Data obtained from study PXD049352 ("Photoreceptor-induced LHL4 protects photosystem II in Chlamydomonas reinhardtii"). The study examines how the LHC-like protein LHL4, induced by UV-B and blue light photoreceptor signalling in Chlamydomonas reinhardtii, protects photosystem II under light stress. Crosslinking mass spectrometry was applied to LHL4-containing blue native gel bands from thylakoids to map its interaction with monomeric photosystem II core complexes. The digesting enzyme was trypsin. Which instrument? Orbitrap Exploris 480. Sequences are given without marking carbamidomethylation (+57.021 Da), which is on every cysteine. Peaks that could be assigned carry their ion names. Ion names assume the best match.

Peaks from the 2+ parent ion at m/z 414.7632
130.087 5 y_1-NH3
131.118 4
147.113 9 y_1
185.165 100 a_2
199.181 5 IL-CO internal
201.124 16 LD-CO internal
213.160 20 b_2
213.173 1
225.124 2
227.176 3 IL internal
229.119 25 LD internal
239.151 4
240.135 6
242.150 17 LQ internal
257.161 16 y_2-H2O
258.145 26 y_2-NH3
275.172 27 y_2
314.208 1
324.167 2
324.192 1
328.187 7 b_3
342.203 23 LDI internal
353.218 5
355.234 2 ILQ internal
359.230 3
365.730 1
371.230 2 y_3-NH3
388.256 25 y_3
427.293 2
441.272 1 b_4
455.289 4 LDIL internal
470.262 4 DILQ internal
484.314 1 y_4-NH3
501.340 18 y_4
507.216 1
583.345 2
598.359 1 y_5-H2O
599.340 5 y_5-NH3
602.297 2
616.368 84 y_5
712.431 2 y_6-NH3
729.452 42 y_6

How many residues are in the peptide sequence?
It has 7 residues.

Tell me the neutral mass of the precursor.
In daltons, 827.512, from (m/z − 1.00728) × 2.

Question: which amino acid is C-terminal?
K, that is, lysine.

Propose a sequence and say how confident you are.
VLDILQK
Chance of being right: 99%
Not ruled out: none found

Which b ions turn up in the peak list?
b2, b3 and b4.

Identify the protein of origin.
Geranylgeranyl diphosphate reductase, chloroplastic (CHLRE_01g050950v5, A8HNE8), residues 415 to 421; the same sequence is also encoded elsewhere (other genes: 1).